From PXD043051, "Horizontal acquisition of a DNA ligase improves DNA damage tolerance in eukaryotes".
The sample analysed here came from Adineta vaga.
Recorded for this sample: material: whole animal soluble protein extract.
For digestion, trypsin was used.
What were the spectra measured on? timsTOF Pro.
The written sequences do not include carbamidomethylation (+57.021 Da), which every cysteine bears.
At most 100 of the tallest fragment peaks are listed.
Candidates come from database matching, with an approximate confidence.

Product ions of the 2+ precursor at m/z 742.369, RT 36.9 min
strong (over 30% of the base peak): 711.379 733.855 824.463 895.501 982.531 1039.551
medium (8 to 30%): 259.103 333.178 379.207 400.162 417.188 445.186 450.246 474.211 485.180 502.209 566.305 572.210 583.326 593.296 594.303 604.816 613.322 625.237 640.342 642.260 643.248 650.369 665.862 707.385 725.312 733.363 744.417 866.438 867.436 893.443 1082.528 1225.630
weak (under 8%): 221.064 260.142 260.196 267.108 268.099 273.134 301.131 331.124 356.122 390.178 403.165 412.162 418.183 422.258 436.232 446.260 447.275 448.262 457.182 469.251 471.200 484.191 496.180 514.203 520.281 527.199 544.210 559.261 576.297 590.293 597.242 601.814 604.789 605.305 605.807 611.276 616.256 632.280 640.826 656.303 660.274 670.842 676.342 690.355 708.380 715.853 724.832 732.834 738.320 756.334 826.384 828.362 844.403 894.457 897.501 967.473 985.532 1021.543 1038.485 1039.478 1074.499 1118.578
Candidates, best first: {"SGNWGSAIAAHIGDK": 0.99}
Modifications: none; Calculated mass: 1482.7215 Da; Bonds covered: 7 of 14; Observed mass: 1482.723 Da; Termini: one end was not made by the enzyme; Order taken from the database: S1-N3, A10-K15
Marked peaks: y6 = 640.342, y7 = 711.379, y8 = 824.463, y9 = 895.501, y10 = 982.531, y11 = 1039.551, y11^2 = 520.281, y12 = 1225.630, y12^2 = 613.322, b3 = 259.103, b4 = 445.186, b5 = 502.209, b7 = 660.274, b9 = 844.403, y11-H2O = 1021.543, y12-NH3^2 = 604.816, b5-H2O = 484.191, b5-NH3 = 485.180, b6-NH3 = 572.210, b7-H2O = 642.260, b7-NH3 = 643.248, b8-NH3 = 756.334, b9-H2O = 826.384, a4 = 417.188, a5 = 474.211, a7 = 632.280, prec-H2O^2 = 733.363, prec-NH3^2 = 733.855, int. NW-CO = 273.134, int. NW = 301.131, int. AHIG = 379.207